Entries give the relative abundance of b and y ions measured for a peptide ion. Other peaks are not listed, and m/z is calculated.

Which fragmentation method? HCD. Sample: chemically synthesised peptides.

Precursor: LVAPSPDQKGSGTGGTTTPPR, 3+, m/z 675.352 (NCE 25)
213.160	58	b2+
272.172	1	y2+
284.197	30	b3+
336.687	1	y6++
369.224	9	y3+
381.250	1	b4+
468.282	2	b5+
470.272	4	y4+
571.320	6	y5+
608.818	1	y13++
619.822	1	b13++
672.367	2	y6+
672.847	6	y14++
727.368	2	b16++
729.389	4	y7+
778.887	35	y16++
786.410	6	y8+
822.403	13	y17++
828.415	1	b18++
870.929	100	y18++
887.458	1	y9+
906.448	55	y19++
944.480	1	y10+
955.982	3	y20++
1031.512	1	y11+
1088.533	3	y12+
1216.628	1	y13+

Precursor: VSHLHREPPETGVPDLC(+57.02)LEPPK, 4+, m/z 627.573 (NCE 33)
147.113	8	y1+
171.113	1	y3++
187.108	1	b2+
244.166	25	y2+
324.167	13	b3+
341.218	100	y3+
372.191	5	y6++
428.733	2	y7++
430.230	2	b7++
437.251	7	b4+
447.562	1	b12+++
470.261	9	y4+
478.757	10	b8++
527.283	2	b9++
534.773	35	y9++
574.310	5	b5+
583.345	14	y5+
591.804	10	b10++
642.328	9	b11++
663.342	2	y12++
670.839	75	b12++
720.373	37	b13++
730.411	4	b6+
743.376	19	y6+
826.413	24	b15++
856.460	9	y7+
859.453	12	b7+
882.955	5	b16++
956.506	2	b8+
962.970	2	b17++
971.487	8	y8+
1068.539	13	y9+
1182.601	1	b10+
1340.671	4	b12+
1439.739	3	b13+

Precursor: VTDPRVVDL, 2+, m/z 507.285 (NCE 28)
132.102	8	y1+
201.123	19	b2+
247.129	12	y2+
316.150	4	b3+
349.713	2	y6++
441.738	2	b8++
457.751	2	y8++
668.373	3	b6+
698.420	100	y6+
767.441	10	b7+
813.446	23	y7+
882.468	8	b8+
914.494	19	y8+

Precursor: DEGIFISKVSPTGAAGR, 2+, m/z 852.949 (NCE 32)
175.119	43	y1+
245.077	22	b2+
302.098	59	b3+
415.182	30	b4+
562.251	26	b5+
572.328	10	y12++
629.337	36	y7+
645.862	25	y13++
716.369	79	y8+
730.915	17	y15++
795.436	23	y16++
815.437	50	y9+
943.532	36	y10+
1030.564	100	y11+
1143.648	31	y12+
1290.716	25	y13+

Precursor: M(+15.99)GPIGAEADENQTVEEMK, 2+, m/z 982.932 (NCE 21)
147.113	7	y1+
278.153	15	y2+
302.117	6	b3+
407.196	11	y3+
415.201	25	b4+
472.222	16	b5+
536.238	45	y4+
543.260	25	b6+
635.307	10	y5+
672.302	23	b7+
736.355	20	y6+
743.339	12	b8+
858.366	14	b9+
864.413	8	y7+
880.904	100	y16++
909.415	17	y17++
978.456	15	y8+
987.409	7	b10+
1101.452	6	b11+
1107.499	20	y9+
1222.526	33	y10+
1229.510	9	b12+
1293.563	54	y11+
1330.558	5	b13+
1422.605	53	y12+
1429.626	19	b14+
1493.642	29	y13+
1550.664	74	y14+
1558.669	9	b15+
1687.712	12	b16+